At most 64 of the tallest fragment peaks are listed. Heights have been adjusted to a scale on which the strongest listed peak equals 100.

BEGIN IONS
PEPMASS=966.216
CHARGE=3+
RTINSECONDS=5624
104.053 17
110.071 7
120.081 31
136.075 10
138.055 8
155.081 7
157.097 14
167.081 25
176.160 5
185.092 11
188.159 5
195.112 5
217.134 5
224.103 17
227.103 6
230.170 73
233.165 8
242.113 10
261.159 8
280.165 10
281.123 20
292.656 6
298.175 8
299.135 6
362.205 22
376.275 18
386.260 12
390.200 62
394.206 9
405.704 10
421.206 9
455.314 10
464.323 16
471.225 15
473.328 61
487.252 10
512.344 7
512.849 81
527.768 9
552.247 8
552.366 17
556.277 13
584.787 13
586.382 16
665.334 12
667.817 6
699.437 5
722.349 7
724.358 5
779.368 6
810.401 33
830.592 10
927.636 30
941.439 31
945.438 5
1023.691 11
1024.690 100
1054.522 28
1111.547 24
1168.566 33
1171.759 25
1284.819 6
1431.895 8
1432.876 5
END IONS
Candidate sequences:
  (+229.16)-C(+57.02)PPPEMLGGPSIFIFPPK(+229.16)PK(+229.16) (99%)
Formula: C129[13C]12H221N26[15N]3O31S2
Intensity explained: 82%
Bond coverage: 13 of 19
Precursor neutral mass: 2895.626 Da
Stretches of unproven order: P3-E5, P10-I14
Annotation: 1024.690 [y5], 512.849 [y5 2+], 230.170 [intact tag], 390.200 [b1], 473.328 [y2], 810.401 [b5], 1168.566 [b9], 120.081 [imm(F)], 941.439 [b6], 927.636 [y4], 1054.522 [b7], 1171.759 [y6], 167.081 [PS-H2O internal], 1111.547 [b8], 362.205 [a1], 376.275 [y1], 224.103 [GPS-H2O internal], 552.366 [PPK(+229.16) internal], 104.053 [imm(M)], 464.323 [y4 2+], 586.382 [y6 2+], 471.225 [PEML internal], 157.097 [PS-CO internal], 665.334 [PPPEML internal], 185.092 [PS internal], 487.252 [b2], 242.113 [GPS internal], 280.165 [PSI-H2O internal], 455.314 [y2-H2O], 830.592 [y3], 421.206 [PPPE internal], 233.165 [IF-CO internal], 552.247 [PPPEM internal], 298.175 [PSI internal], 261.159 [IF internal], 155.081 [GP internal], 227.103 [PE internal], 299.135 [GGPS internal], 699.437 [FPPK(+229.16) internal], 195.112 [PP internal]

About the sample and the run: Biological source: Felis catus. Experimental condition: material: serum. For digestion, trypsin was used. Mass spectrometer used: Q Exactive.